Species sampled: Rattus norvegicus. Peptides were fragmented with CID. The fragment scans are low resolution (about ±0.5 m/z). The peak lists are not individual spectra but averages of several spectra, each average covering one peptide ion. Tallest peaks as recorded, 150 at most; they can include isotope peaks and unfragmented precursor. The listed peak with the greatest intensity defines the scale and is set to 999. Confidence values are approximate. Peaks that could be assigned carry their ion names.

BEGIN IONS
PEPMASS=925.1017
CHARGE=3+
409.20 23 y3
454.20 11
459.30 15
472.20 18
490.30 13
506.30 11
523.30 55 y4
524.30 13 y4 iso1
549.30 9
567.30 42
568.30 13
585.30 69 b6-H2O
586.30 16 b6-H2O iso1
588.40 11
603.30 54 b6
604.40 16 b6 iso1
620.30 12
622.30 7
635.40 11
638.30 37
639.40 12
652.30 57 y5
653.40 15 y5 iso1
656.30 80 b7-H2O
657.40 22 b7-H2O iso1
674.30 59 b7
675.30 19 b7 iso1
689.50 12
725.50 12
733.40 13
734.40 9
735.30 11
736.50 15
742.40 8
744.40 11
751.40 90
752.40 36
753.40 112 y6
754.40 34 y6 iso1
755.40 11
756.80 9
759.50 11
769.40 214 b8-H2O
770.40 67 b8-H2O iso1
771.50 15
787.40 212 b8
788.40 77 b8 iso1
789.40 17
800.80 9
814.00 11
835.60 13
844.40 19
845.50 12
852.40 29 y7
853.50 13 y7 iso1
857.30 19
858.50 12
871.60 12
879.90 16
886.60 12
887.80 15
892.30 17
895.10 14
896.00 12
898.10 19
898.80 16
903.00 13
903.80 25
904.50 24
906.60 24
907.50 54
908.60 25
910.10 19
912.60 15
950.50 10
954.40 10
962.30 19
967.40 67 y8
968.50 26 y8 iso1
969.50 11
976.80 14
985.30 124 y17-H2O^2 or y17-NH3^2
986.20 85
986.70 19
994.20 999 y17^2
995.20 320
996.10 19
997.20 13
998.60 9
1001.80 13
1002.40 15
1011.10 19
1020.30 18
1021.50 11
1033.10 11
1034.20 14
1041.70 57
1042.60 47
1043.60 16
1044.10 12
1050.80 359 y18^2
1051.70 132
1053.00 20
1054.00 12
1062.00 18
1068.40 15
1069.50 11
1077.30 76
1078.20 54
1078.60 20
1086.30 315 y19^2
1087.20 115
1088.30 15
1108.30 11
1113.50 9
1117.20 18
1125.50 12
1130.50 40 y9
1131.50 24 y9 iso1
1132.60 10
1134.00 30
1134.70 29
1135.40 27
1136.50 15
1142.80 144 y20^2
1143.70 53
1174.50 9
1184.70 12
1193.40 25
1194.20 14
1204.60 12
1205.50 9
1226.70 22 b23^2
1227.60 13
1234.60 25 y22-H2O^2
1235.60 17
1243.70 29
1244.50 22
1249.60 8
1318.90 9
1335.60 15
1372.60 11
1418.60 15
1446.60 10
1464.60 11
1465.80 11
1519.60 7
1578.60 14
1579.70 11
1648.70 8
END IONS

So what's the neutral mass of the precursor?
Evaluating 3 × (m/z − 1.00728) gives 2772.283 Da.

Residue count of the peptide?
A total of 25 residues.

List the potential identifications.
#1 GTETTLALPMASDLELYDVTENSM[Oxidation]R (99%)

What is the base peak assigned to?
That's y17^2 at m/z 994.20, in other words the last 17 residues (PMASDLELYDVTENSMR), charge 2+.

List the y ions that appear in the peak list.
y3, y4, y5, y6, y7, y8, y9, y17, y18, y19 and y20.

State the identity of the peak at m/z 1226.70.
m/z 1226.70 is labelled b23^2, which refers to the first 23 residues (GTETTLALPMASDLELYDVTENS), charge 2+.